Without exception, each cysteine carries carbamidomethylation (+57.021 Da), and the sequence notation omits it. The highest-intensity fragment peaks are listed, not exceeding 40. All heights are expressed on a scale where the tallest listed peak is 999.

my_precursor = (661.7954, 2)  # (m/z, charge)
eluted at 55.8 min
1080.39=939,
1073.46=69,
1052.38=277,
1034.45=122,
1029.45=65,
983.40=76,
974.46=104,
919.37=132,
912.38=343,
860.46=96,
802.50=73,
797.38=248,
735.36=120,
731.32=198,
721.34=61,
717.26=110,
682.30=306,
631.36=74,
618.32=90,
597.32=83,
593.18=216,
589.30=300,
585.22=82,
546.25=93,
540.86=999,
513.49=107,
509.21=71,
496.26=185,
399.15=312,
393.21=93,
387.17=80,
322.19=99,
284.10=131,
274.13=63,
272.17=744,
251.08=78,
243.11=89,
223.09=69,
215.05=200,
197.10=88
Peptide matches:
1. ELPADDGEGYEK (prob. 99%)
Modifications: none | Calculated monoisotopic mass: 1321.5674 Da | Matched intensity: 53% | Backbone bonds with an ion: 7 of 11 | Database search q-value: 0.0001 | Observed mass: 1321.576 Da
Peak identities:
215.05,a2
243.11,b2
322.19,b3-H2O
393.21,b4-H2O
399.15,y7++
496.26,y4
509.21,b5-NH3
540.86,y10++
597.32,y11++
682.30,y6
797.38,y7
912.38,y8
983.40,y9
1029.45,b10-H2O
1080.39,y10

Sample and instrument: Organism: Leishmania donovani. Mid-log promastigotes lysed in SDS/urea buffer; S-Trap trypsin digestion or short-run SDS-PAGE in-gel digestion with trypsin or chymotrypsin; C18 desalting; nanoLC (180 min gradient, C18) on LTQ-Orbitrap Velos Pro, top-20 DDA with dynamic exclusion. Conditions of this sample: strain: HU3; material: promastigote cells; time: mid-logarithmic growth phase; medium: RPMI with 10% fetal bovine serum and hemin. Cleavage enzyme: trypsin. Spectrometer: LTQ Orbitrap Velos. Low-resolution MS/MS; allow 0.5 m/z on fragment masses.